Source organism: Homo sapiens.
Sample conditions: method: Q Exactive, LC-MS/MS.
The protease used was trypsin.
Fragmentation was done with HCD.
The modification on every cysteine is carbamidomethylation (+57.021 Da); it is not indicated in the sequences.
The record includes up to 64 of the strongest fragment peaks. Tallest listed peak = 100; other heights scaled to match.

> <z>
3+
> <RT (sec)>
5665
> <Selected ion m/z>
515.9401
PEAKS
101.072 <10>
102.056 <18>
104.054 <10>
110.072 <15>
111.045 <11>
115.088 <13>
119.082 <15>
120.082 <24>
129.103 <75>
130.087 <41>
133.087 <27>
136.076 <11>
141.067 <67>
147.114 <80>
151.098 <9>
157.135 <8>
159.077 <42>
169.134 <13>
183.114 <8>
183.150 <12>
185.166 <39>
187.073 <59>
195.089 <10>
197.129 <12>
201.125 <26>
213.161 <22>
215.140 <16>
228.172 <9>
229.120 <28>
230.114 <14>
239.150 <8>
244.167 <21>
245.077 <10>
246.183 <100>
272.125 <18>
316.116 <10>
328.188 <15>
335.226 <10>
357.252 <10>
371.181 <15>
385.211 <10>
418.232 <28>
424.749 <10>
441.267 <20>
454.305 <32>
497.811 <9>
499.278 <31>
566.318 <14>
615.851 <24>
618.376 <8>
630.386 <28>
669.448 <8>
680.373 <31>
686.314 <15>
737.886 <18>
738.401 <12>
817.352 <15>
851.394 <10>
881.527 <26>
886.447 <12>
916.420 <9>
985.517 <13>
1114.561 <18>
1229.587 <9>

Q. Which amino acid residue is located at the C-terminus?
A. K = lysine.

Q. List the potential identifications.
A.
- AN(+0.98)EVDRMVLVGDVK (99%)

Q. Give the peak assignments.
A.
y2: 246.183
y1: 147.114
y1-18: 129.103
b2: 187.073
a2: 159.077
y1-17: 130.087
internal-VL-28: 185.166
y12^2: 680.373
y6: 630.386
y4: 418.232
internal-EV: 229.120
internal-EV-28: 201.125
y11^2: 615.851
internal-VL: 213.161
immonium E: 102.056
y13^2: 737.886
internal-VGD: 272.125
b7: 817.352
b6: 686.314
y10^2: 566.318
b3: 316.116
immonium M: 104.054
internal-N(+0.98)E: 245.077
internal-LVGD: 385.211
y2-18: 228.172
b8: 916.420

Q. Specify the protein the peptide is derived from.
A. Ribose-phosphate pyrophosphokinase 1 (PRPS1, P60891), residues 199 to 212; the same sequence is also encoded elsewhere (other genes: 1).

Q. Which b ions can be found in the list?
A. b2, b3, b6, b7 and b8.

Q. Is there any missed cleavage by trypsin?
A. The missed-cleavage count is 1, with no cut after R6.

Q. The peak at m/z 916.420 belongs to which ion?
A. The ion b8 accounts for m/z 916.420: the first 8 residues (ANEVDRMV), charge 1+.